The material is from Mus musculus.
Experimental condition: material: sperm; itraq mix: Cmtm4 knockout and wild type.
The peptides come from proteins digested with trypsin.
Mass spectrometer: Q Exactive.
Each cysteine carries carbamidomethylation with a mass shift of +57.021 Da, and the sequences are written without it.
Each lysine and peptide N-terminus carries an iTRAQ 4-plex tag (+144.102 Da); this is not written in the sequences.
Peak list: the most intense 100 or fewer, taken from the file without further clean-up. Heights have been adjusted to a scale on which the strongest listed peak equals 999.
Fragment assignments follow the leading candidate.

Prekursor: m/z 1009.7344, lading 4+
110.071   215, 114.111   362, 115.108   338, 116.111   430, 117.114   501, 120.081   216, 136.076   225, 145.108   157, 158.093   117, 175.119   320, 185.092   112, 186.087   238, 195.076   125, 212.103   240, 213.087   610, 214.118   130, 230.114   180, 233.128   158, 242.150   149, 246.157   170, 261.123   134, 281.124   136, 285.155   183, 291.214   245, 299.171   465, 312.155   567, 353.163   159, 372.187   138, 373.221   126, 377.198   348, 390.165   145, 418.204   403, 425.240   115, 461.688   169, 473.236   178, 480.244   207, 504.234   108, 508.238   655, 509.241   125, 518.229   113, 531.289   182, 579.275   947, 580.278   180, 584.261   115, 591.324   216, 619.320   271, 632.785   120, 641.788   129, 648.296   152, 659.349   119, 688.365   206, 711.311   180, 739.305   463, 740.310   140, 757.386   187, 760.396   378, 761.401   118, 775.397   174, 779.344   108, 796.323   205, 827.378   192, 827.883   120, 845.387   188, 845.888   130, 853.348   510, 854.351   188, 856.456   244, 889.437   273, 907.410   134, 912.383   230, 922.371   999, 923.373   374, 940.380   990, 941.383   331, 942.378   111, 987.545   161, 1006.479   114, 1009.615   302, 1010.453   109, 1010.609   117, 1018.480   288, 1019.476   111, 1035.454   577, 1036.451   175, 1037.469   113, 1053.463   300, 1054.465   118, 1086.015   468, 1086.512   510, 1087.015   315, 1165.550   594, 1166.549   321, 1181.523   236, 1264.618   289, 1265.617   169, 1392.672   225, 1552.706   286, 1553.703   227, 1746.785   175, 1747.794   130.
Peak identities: 922.37 b8-18, 940.38 b8, 579.28 b4, 508.24 b3, 213.09 internal PD, 1165.55 y10, 1035.45 b9-18, 312.16 internal VPD, 853.35 b7, 1086.51 y19^2+ isotope, 117.11 reporter, 1086.02 y19^2+, 299.17 internal NAL, 739.31 b5, 116.11 reporter, 418.20 y4, 760.40 y7, 923.37 b8-18 isotope, 114.11 reporter, 377.20 b2, 115.11 reporter, 941.38 b8 isotope, 1166.55 y10 isotope, 175.12 y1, 1087.02 y19^2+ 2nd isotope, 1053.46 b9, 1264.62 y11, 1018.48 y9, 1552.71 y13, 889.44 y8, 619.32 internal PDVLGH, 212.10 internal QT-18, 186.09 internal NA, 1181.52 b10, 912.38 a8, 1553.70 y13 isotope, 1392.67 y12, 120.08 imm. F, 110.07 imm. H, 480.24 a3, 796.32 b6, 845.39 y14^2+, 854.35 b7 isotope, 285.16 internal VNA, 531.29 y5, 230.11 internal QT, 711.31 a5, 580.28 b4 isotope, 1036.45 b9-18 isotope, 1746.79 y15, 246.16 b1, 1265.62 y11 isotope, 145.11 tag ion, 242.15 internal IQ, 740.31 b5 isotope, 372.19 y7-17^2+, 214.12 internal VN, 845.89 y14^2+ isotope, 1747.79 y15 isotope, 509.24 b3 isotope, 659.35 y6, 1054.47 b9 isotope, 761.40 y7 isotope, 158.09 y1-17, 425.24 internal LVPD, 185.09 internal PD-28, 1019.48 y9 isotope, 942.38 b8 2nd isotope
Putative IDs:
1. TMMACGGSIQTSVNALVPDVLGHCQVFEETQIGGER 99%
Modifications: only the fixed ones
Molecular formula: C166[13C]3H275N48[15N]O57S4
Theoretical neutral mass: 4034.9080 Da
Matched intensity: 80%
Bonds covered: 24 of 35
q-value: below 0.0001
Neutral mass: 4034.908 Da
Stretches of unproven order: T11-V17, P18-L21, G33-E35